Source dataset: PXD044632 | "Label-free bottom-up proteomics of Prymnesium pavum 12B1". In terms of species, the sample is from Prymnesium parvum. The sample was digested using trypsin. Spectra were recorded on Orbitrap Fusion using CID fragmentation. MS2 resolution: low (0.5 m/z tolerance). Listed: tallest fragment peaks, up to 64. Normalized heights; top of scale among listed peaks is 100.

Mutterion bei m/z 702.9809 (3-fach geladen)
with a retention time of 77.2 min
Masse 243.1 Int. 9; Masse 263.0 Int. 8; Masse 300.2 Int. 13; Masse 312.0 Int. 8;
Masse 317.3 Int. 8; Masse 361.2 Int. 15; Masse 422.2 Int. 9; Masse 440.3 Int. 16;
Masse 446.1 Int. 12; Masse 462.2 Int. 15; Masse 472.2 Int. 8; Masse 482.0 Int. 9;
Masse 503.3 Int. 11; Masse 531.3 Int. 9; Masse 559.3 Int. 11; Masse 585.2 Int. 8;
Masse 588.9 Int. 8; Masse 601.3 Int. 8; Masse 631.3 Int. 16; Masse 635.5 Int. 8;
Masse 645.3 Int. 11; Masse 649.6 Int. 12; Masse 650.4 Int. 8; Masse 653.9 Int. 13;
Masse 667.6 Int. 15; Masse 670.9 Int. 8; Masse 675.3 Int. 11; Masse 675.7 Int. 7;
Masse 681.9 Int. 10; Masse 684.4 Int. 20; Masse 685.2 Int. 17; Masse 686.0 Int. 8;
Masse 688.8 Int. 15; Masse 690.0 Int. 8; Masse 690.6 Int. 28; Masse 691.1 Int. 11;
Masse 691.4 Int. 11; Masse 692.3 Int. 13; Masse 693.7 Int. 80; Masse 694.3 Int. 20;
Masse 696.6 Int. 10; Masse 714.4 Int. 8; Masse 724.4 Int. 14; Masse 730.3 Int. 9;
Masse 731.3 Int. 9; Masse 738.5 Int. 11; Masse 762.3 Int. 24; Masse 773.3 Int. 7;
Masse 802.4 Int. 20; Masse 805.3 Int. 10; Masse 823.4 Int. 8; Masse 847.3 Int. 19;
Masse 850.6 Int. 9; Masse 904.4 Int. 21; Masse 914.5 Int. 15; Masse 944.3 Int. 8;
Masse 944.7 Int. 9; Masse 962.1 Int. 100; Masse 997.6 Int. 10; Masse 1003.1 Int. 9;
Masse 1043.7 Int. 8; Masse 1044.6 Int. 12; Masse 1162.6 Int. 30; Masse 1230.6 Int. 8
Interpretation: LADNGIM[Oxidation]SIEHADFDGTER
Confidence: 0.99
Modifications: oxidation on M7; Chemical formula: C87H135N25O34S; Precursor error: -5.5 ppm; Matched intensity: 31%; Bonds covered: 10 of 18; Source protein: CCT-beta (AB1Y20_021935, A0AB34JHG8); Taxon: Prymnesium parvum; Neutral mass: 2105.921 Da; Order not shown by the fragments: G5-I6, E10-D13, F14-D15, G16-R19
Identified fragments:
300.2,b3
462.2,y4
588.9,y10^2
645.3,y11^2
688.8,y12^2
692.3,b13^2
714.4,b7-NH3
724.4,y6
731.3,b7
762.3,y13^2
823.4,b15^2
847.3,y15^2
904.4,y16^2
962.1,y17^2
997.6,y18^2